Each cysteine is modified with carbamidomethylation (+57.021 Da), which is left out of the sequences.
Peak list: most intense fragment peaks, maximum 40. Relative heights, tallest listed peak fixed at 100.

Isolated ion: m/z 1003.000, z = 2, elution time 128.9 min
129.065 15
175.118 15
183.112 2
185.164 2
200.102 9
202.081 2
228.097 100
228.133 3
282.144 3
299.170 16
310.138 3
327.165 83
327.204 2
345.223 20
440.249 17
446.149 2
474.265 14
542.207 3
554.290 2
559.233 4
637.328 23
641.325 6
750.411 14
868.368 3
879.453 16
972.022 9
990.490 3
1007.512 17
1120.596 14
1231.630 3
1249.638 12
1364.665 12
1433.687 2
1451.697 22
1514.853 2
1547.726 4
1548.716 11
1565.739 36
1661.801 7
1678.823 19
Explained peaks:
m/z 175.118: y1
m/z 345.223: y3
m/z 474.265: y4
m/z 637.328: y5
m/z 750.411: y6
m/z 879.453: y7
m/z 1007.512: y8
m/z 1120.596: y9
m/z 1249.638: y10
m/z 1364.665: y11
m/z 1451.697: y12
m/z 1565.739: y13
m/z 1678.823: y14
m/z 228.097: b2
m/z 327.165: b3
m/z 440.249: b4
m/z 554.290: b5
m/z 641.325: b6
m/z 990.490: y8-NH3
m/z 1231.630: y10-H2O
m/z 1433.687: y12-H2O
m/z 1547.726: y13-H2O
m/z 1548.716: y13-NH3
m/z 1661.801: y14-NH3
m/z 310.138: b3-NH3
m/z 868.368: b8-NH3
m/z 200.102: a2
m/z 299.170: a3
m/z 202.081: NS internal
m/z 228.133: QV internal
m/z 327.204: VLN internal
m/z 446.149: NSDE internal
Best hit: [+42.0106]-GQVLNSDELQELYEGLR
Assignment confidence: 85%
PTMs: acetylation on the N-terminus
Chemical formula: C86H137N23O32
Bond coverage: 14 of 16
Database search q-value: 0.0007
Neutral mass: 2003.985 Da

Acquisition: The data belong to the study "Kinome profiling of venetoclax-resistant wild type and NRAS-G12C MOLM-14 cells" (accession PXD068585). Species: Homo sapiens. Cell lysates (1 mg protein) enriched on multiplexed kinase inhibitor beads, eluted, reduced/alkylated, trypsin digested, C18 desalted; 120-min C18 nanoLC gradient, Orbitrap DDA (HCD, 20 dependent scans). The sample: strain: MOLM-14; material: cells; genotype: NRAS G12C; extract: multiplexed kinase inhibitor bead enrichment. For digestion, trypsin was used. Acquired on Q Exactive HF with HCD.